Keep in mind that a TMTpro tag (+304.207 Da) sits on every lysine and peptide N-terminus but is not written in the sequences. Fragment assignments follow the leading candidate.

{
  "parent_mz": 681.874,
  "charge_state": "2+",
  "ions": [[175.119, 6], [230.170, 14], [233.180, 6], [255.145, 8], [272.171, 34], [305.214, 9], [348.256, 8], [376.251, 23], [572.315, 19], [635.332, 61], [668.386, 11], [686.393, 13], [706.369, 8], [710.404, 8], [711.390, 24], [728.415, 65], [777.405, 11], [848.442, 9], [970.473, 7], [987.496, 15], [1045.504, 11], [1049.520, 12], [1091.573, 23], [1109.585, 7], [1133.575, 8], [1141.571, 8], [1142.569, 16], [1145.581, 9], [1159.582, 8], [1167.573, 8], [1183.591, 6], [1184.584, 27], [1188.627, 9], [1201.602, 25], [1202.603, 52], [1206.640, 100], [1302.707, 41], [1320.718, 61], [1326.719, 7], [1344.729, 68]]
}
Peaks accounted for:
| m/z | ion |
|---|---|
| 175.119 | y1 |
| 272.171 | y2 |
| 728.415 | y7 |
| 987.496 | y10 |
| 376.251 | b1 |
| 635.332 | b4 |
| 706.369 | b5 |
| 777.405 | b6 |
| 848.442 | b7 |
| 1091.573 | b9 |
| 1188.627 | b10 |
| 255.145 | y2-NH3 |
| 710.404 | y7-H2O |
| 711.390 | y7-NH3 |
| 970.473 | y10-NH3 |
| 348.256 | a1 |
| 305.214 | intact tag |
Interpretation: AGSDAAASRPR
Est. probability: 99%
Modifications: only the fixed ones
Formula: C49[13C]7H96N18[15N]2O19
Monoisotopic mass: 1361.7336 Da
Intensity explained: 38%
Order taken from the database: G2-D4, S8-R9

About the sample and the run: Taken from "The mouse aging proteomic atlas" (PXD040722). Sample species: Mus musculus. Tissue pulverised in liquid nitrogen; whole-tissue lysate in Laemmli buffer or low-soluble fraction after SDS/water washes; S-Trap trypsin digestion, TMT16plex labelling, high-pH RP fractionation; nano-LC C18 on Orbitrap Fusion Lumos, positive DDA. Conditions of this sample: strain: C57BL/6J; genotype: wild type; mixed in run: ages 6, 15, 24 and 30 months. The peptides come from proteins digested with trypsin. Instrument = Orbitrap Fusion Lumos.